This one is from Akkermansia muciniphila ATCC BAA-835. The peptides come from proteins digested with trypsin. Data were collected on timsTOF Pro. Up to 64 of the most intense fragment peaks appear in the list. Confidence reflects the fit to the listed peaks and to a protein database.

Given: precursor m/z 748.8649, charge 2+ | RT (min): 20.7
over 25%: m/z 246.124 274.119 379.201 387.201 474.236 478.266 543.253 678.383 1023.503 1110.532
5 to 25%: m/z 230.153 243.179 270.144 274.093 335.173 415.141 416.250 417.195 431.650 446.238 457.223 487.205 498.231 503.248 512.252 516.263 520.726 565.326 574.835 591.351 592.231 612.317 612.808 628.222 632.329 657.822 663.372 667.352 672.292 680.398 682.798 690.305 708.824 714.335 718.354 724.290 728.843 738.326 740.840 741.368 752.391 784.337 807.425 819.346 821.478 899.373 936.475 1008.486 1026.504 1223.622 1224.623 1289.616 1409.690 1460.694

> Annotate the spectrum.
246.124 a2, 274.119 b2, 379.201 y3, 387.201 b3, 417.195 internal LSSE, 446.238 a4, 474.236 b4, 478.266 y4, 503.248 y9-H2O^2, 512.252 y9^2, 543.253 b5-H2O, 591.351 y5, 612.317 y11^2, 672.292 b6-H2O, 678.383 y6, 690.305 b6, 807.425 y7, 819.346 b7, 936.475 y8, 1023.503 y9, 1110.532 y10, 1223.622 y11, 1224.623 y11 13C, 1409.690 y12

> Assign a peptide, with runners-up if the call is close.
SWLSSEESLVTMK (0.99)

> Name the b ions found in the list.
b2, b3, b4, b6 and b7.

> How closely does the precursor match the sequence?
By calculation the m/z is 748.8687, which means an error of -5.1 ppm.

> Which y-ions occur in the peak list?
y3, y4, y5, y6, y7, y8, y9, y10, y11 and y12.